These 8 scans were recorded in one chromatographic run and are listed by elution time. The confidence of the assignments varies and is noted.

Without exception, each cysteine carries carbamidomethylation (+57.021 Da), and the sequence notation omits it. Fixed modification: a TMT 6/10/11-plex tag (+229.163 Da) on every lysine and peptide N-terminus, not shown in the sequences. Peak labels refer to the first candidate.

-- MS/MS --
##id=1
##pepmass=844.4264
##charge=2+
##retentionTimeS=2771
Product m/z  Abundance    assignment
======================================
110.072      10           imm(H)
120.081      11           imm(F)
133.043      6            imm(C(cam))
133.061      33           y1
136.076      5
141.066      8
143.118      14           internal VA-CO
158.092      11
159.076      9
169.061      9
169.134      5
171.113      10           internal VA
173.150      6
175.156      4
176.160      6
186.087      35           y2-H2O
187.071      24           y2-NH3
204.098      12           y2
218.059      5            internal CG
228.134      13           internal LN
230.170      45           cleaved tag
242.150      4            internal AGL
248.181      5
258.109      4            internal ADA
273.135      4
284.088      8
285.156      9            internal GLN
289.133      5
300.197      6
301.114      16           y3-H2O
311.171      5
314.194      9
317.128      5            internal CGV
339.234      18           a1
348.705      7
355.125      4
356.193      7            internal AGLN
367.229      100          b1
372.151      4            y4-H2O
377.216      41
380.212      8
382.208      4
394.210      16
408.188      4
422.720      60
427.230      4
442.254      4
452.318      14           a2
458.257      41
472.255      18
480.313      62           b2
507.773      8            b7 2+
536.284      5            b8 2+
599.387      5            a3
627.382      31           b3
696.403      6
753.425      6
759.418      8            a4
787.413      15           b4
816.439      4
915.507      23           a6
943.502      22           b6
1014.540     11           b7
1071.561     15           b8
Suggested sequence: HIFCGVAGLNADAN
How sure: 99%
Elemental formula: C70[13C]4H115N20[15N]O22S | Monoisotopic mass: 1686.8351 Da | Matched intensity: 65% | Order taken from the database: G5-V6, L9-D12

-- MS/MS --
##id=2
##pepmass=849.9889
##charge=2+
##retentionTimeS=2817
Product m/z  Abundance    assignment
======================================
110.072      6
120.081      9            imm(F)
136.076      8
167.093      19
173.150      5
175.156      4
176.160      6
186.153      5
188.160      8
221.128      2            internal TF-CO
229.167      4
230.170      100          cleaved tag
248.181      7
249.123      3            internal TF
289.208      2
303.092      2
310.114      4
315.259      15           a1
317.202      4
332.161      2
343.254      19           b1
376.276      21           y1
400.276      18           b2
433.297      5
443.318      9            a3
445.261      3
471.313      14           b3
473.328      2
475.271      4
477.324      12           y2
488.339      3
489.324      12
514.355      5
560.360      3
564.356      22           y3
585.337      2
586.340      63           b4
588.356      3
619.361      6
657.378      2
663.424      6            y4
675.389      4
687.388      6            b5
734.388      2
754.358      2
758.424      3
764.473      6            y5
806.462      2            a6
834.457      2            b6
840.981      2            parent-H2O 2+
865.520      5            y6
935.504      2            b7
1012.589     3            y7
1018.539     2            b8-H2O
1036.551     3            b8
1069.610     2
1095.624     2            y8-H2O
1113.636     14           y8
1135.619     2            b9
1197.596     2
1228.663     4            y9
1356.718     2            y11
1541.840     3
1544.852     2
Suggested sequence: LGAN[+0.9840]TFTTVSTK
How sure: 99%
Elemental formula: C70[13C]8H129N15[15N]2O24 | Monoisotopic mass: 1697.9605 Da | Matched intensity: 70% | Order taken from the database: none

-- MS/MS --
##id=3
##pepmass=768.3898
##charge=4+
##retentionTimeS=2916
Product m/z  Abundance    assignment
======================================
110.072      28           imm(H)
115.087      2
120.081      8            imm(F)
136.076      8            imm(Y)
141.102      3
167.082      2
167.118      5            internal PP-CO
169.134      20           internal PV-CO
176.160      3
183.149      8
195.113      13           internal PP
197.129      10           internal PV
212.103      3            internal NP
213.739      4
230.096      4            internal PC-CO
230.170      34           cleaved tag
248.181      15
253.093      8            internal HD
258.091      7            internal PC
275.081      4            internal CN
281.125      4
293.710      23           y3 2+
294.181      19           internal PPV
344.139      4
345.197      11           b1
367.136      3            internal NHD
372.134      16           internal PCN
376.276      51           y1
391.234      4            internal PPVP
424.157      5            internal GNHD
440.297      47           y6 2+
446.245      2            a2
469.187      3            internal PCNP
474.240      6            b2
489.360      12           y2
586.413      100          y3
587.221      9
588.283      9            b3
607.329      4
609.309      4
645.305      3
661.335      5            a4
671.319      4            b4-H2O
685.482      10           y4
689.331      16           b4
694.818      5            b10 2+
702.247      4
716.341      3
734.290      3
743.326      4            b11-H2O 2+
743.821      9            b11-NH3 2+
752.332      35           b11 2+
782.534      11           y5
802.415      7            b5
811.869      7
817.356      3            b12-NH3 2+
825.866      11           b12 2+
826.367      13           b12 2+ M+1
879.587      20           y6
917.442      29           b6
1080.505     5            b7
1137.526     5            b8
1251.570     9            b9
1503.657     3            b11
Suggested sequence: DENTIDYGNHDFPCNPAPPVPIK with an M+2 precursor
How sure: 98%
Elemental formula: C131[13C]8H208N32[15N]2O42S | Monoisotopic mass: 3067.5115 Da | Matched intensity: 89% | Order taken from the database: P13-A17

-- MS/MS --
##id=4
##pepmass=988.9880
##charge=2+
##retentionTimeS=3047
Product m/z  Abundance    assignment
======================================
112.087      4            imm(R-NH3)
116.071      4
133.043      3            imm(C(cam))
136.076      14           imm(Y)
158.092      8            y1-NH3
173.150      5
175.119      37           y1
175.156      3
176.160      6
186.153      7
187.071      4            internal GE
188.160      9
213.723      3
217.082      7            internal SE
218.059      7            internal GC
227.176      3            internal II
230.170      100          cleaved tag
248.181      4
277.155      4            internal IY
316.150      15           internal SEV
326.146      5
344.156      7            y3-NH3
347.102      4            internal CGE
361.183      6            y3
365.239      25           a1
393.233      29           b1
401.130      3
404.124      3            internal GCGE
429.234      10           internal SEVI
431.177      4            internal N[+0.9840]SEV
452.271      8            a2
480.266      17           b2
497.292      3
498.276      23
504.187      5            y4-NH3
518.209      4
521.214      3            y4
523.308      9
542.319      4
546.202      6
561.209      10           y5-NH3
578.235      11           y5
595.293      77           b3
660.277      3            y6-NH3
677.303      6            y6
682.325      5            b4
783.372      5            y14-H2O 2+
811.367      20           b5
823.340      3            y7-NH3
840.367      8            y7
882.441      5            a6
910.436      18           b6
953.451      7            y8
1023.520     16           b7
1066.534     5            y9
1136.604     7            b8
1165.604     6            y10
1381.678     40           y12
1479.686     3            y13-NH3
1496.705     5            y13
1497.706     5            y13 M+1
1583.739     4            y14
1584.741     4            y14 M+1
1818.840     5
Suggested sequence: YSN[+0.9840]SEVIIYVGCGER with an M+1 precursor
How sure: 90%
Elemental formula: C83[13C]4H135N20[15N]O29S | Monoisotopic mass: 1974.9560 Da | Matched intensity: 86% | Order taken from the database: G13-E14

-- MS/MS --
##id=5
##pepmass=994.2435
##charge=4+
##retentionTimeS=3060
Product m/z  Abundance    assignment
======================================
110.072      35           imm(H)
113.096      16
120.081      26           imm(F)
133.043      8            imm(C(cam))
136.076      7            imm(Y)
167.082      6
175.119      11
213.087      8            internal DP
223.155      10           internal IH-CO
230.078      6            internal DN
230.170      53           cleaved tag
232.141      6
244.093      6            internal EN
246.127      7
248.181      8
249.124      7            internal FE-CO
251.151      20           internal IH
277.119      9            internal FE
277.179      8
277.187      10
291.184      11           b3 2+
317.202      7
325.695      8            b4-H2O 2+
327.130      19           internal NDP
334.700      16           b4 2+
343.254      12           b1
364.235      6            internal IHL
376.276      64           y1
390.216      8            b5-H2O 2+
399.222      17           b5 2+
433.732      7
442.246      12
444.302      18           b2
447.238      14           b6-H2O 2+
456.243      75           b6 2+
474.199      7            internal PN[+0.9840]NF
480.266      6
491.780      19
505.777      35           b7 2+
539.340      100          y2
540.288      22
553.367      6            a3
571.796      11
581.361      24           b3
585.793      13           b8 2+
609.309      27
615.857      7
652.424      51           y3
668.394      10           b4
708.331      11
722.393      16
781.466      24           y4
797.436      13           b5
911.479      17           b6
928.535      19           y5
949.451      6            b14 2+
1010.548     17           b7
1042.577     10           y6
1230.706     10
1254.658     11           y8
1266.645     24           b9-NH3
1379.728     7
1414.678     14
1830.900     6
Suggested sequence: LTHSENVCLNEEQNIHLLDNDPN[+0.9840]NFEIYK with an M+2 precursor
How sure: 75%
Next best: LTHSENVCLNEEQNIHLLDNDPNN[+0.9840]FEIYK with an M+2 precursor - 5%

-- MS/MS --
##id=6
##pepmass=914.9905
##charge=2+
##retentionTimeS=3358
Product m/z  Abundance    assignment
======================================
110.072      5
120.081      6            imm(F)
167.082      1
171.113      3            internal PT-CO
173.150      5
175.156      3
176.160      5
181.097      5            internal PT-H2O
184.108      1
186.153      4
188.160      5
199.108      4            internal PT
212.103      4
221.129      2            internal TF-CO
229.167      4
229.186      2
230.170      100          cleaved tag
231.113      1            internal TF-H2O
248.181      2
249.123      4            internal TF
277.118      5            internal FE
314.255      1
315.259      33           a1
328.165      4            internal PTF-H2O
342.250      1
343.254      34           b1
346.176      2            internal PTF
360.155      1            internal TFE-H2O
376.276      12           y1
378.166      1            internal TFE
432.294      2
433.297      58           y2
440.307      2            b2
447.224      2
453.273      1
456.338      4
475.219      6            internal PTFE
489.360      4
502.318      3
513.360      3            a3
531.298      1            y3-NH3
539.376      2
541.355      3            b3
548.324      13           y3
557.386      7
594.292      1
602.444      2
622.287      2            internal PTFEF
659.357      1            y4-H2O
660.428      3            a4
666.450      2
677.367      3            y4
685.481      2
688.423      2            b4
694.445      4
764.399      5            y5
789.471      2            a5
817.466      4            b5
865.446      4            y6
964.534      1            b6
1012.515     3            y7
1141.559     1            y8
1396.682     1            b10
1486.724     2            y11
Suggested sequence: LPTFEFTSEN[+0.9840]GK
How sure: 99%
Elemental formula: C78[13C]8H131N15[15N]2O26 | Monoisotopic mass: 1827.9660 Da | Matched intensity: 81% | Order taken from the database: none

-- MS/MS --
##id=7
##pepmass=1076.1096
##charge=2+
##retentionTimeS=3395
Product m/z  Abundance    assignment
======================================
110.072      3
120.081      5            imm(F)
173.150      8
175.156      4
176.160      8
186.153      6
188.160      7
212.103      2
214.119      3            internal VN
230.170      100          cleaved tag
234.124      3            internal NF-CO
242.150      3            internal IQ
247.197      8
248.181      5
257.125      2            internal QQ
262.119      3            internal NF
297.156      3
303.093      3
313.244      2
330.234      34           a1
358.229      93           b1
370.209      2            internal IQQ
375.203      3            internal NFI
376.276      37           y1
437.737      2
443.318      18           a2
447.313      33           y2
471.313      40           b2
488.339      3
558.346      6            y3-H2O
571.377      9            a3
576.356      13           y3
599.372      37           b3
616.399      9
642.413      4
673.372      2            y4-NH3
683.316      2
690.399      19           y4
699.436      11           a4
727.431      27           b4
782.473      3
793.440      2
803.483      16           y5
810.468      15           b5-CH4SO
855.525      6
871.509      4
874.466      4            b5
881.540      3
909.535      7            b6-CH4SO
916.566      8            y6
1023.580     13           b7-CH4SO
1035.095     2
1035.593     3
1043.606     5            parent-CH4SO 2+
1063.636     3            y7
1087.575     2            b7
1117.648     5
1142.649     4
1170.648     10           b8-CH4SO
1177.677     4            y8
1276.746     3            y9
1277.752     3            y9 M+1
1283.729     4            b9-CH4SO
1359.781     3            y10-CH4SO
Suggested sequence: QIQQM[+15.9949]VNFILNEAK with an M+1 precursor
How sure: 99%
Elemental formula: C90[13C]8H162N22[15N]2O27S | Monoisotopic mass: 2149.1971 Da | Matched intensity: 84% | Order taken from the database: none

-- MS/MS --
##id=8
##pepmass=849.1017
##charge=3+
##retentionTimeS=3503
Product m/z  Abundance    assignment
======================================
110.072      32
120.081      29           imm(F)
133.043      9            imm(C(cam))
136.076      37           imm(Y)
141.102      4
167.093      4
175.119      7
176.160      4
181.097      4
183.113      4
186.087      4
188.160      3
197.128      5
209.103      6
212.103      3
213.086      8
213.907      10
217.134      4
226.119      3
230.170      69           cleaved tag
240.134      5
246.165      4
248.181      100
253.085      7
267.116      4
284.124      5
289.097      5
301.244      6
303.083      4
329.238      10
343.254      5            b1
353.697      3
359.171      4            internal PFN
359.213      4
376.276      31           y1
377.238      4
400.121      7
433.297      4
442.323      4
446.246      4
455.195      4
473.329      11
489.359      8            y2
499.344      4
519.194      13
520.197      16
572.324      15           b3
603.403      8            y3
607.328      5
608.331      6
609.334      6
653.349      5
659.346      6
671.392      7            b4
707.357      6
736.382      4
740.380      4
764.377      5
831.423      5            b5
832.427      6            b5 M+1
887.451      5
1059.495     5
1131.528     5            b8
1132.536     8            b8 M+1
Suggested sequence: LNDVCANDYCQIPFNLK with an M+3 precursor
How sure: 98%
Elemental formula: C106[13C]8H178N26[15N]2O33S2 | Monoisotopic mass: 2541.2762 Da | Matched intensity: 39% | Order taken from the database: N2-D3, A6-D8, Y9-F14

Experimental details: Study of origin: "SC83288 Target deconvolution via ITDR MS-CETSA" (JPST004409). The sample material stems from Plasmodium falciparum. Experimental condition: run type: fraction series; material: live cells; treatment: SC83288 dose series and vehicle (DMSO); thermal challenge temperature: 37 °C; TMT channels: 10-point SC83288 concentration range and DMSO; fraction: 8. The digesting enzyme was trypsin. The spectra come from Q Exactive, and fragmentation was by HCD.